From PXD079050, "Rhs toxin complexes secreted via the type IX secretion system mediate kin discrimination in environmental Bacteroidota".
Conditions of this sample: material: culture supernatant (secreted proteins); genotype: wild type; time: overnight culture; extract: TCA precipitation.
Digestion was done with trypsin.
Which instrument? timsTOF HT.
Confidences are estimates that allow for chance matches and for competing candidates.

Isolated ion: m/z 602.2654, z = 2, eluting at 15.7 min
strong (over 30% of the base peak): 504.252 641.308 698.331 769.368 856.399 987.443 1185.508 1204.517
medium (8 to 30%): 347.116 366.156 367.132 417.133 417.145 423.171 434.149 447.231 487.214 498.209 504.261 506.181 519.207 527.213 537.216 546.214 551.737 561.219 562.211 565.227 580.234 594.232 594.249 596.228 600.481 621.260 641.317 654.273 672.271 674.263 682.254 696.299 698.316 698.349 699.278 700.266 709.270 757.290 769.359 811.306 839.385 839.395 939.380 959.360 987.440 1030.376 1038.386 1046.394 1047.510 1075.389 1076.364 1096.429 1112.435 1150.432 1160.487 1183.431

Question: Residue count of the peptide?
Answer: 13 amino acid residues.

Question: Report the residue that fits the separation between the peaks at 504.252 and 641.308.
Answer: Subtraction gives 137.056, which matches the residue mass of histidine (H) (137.059).

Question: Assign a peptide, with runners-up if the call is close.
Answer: TDMSAGHGGASGR
Confidence: 0.99
Also possible: none found

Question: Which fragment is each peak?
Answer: y5 (447.23); y6 (504.25); y7 (641.31); y8 (698.33); y9 (769.37); y10 (856.40); y11 (987.44); y12++ (551.74); b7 (700.27); b8 (757.29); b4-H2O (417.15); b7-H2O (682.25); a7 (672.27)

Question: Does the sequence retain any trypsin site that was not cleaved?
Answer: Zero missed sites.